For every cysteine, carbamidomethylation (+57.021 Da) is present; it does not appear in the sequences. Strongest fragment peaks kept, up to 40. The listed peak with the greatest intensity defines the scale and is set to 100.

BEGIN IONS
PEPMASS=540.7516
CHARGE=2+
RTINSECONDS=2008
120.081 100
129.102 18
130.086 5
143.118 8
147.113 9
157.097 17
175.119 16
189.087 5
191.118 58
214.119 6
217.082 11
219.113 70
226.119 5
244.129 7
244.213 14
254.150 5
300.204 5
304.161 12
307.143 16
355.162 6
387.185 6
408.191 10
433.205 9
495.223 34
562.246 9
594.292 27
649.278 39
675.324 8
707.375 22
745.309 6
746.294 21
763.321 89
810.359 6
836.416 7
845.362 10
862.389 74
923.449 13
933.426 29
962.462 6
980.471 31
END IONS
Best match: FAVNSEEER (99%)
Theoretical neutral mass: 1079.4884 Da | Precursor mass error: +0.3 ppm | Intensity explained: 66% | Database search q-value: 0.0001 | From protein: Rho guanine nucleotide exchange factor, putative (EHI_005910, C4M2M6) | Residues: 439-447 | Protein's organism: Entamoeba histolytica | Precursor neutral mass: 1079.489 Da
Fragment assignments:
175.12	y1
304.16	y2
433.21	y3
562.25	y4
649.28	y5
763.32	y6
862.39	y7
933.43	y8
219.11	b2
745.31	y6-18
746.29	y6-17
845.36	y7-17
191.12	a2
189.09	internal-SE-28
214.12	internal-VN
217.08	internal-SE
120.08	imm. F
Likely also present: VGSELVSTCK, 2+, precursor 540.27. Ions: y1 147.11, b2 157.10, b3 244.13, y2 307.14, y3 408.19, y4 495.22, y5 594.29, y6 707.38, y7 836.42, y8 923.45, y9 980.47

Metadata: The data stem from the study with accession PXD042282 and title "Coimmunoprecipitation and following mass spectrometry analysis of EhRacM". Origin (species): Entamoeba histolytica HM-1:IMSS. The sample: strain: HM-1:IMSS; material: trophozoites; genotype: empty vector (pEhEx-HA mock); treatment: DSP crosslinking; medium: BIS medium; extract: anti-HA co-immunoprecipitation eluate. Cleavage enzyme: trypsin. MS used: Orbitrap Fusion Lumos.